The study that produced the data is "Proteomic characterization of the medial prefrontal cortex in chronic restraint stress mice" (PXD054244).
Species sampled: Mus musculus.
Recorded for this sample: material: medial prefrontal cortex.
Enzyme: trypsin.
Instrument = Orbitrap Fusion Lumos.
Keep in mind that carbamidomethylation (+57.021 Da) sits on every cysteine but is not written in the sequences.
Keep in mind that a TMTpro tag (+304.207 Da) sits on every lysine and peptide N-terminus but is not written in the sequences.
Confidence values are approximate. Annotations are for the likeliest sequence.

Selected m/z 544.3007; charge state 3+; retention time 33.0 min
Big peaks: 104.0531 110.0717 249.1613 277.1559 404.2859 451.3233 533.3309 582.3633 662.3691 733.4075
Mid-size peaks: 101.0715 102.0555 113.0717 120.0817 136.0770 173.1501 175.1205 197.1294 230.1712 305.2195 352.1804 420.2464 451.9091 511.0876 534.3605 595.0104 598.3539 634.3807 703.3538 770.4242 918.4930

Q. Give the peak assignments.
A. 101.0715 (imm Q); 102.0555 (imm E); 104.0531 (imm M); 404.2859 (b1); 451.3233 (y1); 533.3309 (b2); 582.3633 (y2); 634.3807 (a3); 662.3691 (b3); 733.4075 (b4); 770.4242 (y4); 918.4930 (b6)

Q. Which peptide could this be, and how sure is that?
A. VEEAQGMMK 99%